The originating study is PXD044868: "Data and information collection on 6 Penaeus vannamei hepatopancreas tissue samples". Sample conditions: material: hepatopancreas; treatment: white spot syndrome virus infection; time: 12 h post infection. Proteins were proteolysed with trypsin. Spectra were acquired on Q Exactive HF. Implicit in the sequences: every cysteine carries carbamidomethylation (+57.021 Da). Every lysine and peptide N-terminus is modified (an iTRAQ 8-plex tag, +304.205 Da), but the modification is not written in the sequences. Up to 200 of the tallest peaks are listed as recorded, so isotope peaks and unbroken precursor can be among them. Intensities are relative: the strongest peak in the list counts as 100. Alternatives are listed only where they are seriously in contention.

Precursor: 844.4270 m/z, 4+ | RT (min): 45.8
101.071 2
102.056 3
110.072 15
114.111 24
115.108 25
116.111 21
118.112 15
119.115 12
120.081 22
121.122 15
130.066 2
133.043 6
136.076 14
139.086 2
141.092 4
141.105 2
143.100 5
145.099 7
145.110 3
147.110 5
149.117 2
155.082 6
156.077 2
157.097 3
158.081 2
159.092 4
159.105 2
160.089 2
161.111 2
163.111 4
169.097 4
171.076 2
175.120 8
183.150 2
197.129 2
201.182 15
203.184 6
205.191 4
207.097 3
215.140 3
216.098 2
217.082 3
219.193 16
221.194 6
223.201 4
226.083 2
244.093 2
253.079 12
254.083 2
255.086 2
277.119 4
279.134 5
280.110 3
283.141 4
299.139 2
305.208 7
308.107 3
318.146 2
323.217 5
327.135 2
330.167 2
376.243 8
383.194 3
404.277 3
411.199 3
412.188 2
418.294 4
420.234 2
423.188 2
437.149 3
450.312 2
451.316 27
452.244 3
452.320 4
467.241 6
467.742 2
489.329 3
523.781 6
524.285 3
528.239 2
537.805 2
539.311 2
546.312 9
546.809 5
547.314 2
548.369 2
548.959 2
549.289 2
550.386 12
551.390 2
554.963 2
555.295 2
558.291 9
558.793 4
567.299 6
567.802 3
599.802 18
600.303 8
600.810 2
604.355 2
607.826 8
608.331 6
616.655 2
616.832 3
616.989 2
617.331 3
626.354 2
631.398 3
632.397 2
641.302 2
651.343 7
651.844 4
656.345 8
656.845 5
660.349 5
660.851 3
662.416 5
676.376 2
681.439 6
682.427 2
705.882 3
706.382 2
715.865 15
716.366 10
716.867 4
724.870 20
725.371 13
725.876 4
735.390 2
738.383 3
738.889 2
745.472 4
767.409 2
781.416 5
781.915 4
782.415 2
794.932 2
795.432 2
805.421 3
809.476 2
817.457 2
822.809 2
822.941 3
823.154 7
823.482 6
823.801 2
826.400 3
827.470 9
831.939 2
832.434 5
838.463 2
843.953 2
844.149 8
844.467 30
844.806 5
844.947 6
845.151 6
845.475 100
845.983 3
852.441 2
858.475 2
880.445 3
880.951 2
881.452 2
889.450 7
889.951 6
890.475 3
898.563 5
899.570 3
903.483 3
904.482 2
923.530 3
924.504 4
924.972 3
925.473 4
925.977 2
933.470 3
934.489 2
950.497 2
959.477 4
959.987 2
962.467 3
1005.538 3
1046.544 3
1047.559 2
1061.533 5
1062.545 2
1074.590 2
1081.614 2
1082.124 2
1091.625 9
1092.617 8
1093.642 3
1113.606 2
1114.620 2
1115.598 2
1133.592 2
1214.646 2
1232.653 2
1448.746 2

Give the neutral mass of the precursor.
(m/z − 1.00728) × 4 = 3373.679 Da.

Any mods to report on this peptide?
Negative.

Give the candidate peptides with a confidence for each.
  AYHEQLSVSEITNACFEPANQMVK	secure, 99%

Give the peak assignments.
immonium Q 101.071, immonium E 102.056, immonium H 110.072, reporter ion 114.111, reporter ion 115.108, reporter ion 116.111, reporter ion 118.112, reporter ion 119.115, reporter ion 121.122, immonium C(cam) 133.043, immonium Y 136.076, internal-PAN 283.141, internal-SEI 330.167, b1 376.243, internal-PANQ 411.199, internal-CFE 437.149, y1 451.316, y1+i 452.320, b5^2 467.241, b5^2+i 467.742, b6^2 523.781, b6^2+i 524.285, y7-NH3^2 537.805, b2 539.311, y7^2 546.312, y7^2+i 546.809, y7^2+2i 547.314, y2 550.386, y2+i 551.390, b7-H2O^2 558.291, b7-H2O^2+i 558.793, b7^2 567.299, b7^2+i 567.802, b8-H2O^2 607.826, b8-H2O^2+i 608.331, b8^2 616.832, b8^2+i 617.331, b9-H2O^2 651.343, b9-H2O^2+i 651.844, b9^2 660.349, b9^2+i 660.851, b3 676.376, y3 681.439, b10-H2O^2 715.865, b10-H2O^2+i 716.366, b10-H2O^2+2i 716.867, b10^2 724.870, b10^2+i 725.371, b10^2+2i 725.876, b11^2 781.416, b11^2+i 781.915, b11^2+2i 782.415, b4 805.421, y4 809.476, b12-H2O^2 822.941, b12^2 831.939, b13-NH3^2 880.445, b13-NH3^2+i 880.951, b13-NH3^2+2i 881.452, y5 923.530, b5 933.470, b6 1046.544, y7-NH3 1074.590, y7 1091.625, b7-H2O 1115.598, b7 1133.592, b8-H2O 1214.646, b8 1232.653, b10 1448.746

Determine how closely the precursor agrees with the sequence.
The calculated value is m/z 844.4297, and the resulting error is -3.2 ppm.

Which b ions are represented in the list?
b1, b2, b3, b4, b5, b6, b7, b8, b9, b10, b11 and b12.